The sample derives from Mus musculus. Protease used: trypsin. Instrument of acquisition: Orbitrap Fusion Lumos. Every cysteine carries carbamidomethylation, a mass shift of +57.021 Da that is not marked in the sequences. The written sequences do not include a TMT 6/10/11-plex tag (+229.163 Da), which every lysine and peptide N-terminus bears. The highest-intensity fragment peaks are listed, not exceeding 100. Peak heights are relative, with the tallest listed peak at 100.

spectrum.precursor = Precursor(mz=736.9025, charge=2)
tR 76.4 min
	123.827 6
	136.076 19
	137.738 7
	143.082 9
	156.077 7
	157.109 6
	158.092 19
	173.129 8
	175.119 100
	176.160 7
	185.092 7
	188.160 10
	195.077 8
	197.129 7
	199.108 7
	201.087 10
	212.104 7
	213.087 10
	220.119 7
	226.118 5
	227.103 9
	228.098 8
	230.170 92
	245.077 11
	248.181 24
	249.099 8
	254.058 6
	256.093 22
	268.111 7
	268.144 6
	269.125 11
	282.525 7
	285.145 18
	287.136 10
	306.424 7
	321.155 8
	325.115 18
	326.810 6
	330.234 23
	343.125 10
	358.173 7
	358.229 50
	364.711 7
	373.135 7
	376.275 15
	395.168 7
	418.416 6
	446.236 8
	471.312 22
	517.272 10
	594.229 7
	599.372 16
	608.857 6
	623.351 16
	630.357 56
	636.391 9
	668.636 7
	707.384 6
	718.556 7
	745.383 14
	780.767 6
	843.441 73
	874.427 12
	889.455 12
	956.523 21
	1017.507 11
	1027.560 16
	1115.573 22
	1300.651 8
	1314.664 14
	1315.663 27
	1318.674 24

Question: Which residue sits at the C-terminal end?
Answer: Arginine [R].

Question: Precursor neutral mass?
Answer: The expression (m/z − 1.00728) × 2 evaluates to 1471.790 Da.

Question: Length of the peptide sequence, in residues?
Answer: Its length is 11 residues.

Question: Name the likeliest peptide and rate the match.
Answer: QLQEDLAAAER
Reliability: very high
Also possible: none

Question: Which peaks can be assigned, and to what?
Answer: 175.119: y1 | 446.236: y4 | 517.272: y5 | 630.357: y6 | 745.383: y7 | 874.427: y8 | 1115.573: y10 | 358.229: b1 | 471.312: b2 | 599.372: b3 | 843.441: b5 | 956.523: b6 | 1027.560: b7 | 157.109: y1-18 | 158.092: y1-17 | 287.136: y2-17 | 358.173: y3-17 | 330.234: a1 | 143.082: int AA | 201.087: int AE | 245.077: int ED | 373.135: int QED | 230.170: whole tag

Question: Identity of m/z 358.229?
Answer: m/z 358.229 corresponds to b1, i.e. the first residue (Q), charge 1+.